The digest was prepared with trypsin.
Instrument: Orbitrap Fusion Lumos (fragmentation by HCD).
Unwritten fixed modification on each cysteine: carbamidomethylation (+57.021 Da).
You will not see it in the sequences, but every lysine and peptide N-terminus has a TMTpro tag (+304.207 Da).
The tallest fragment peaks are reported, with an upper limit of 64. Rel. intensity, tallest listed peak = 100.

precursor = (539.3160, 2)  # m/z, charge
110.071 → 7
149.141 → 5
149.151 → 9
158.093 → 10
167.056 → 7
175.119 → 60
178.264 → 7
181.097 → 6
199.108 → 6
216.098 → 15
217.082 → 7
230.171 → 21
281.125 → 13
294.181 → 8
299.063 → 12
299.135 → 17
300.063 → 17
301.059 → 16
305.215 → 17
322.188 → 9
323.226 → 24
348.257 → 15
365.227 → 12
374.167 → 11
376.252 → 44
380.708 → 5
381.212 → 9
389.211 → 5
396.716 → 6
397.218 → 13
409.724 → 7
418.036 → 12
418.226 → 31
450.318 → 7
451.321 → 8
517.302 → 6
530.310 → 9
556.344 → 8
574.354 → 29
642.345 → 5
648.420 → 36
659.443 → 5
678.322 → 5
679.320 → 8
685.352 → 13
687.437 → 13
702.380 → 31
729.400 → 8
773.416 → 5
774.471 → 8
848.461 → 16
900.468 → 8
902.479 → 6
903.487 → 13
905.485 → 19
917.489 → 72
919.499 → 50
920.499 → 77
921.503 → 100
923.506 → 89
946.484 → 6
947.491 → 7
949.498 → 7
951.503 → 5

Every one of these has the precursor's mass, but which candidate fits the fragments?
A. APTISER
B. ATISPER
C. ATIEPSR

Result: A, APTISER. Matching b and y ions: 6 for A, 4 for B and 3 for C.

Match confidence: high, 99%
Fragment ions:
158.093  y(1)-NH3
175.119  y(1)
305.215  cleaved tag
348.257  a(1)
374.167  y(3)-NH3
376.252  b(1)
530.310  precursor-H2O++
556.344  b(3)-H2O
574.354  b(3)
659.443  a(4)
685.352  y(6)-NH3
687.437  b(4)
702.380  y(6)
774.471  b(5)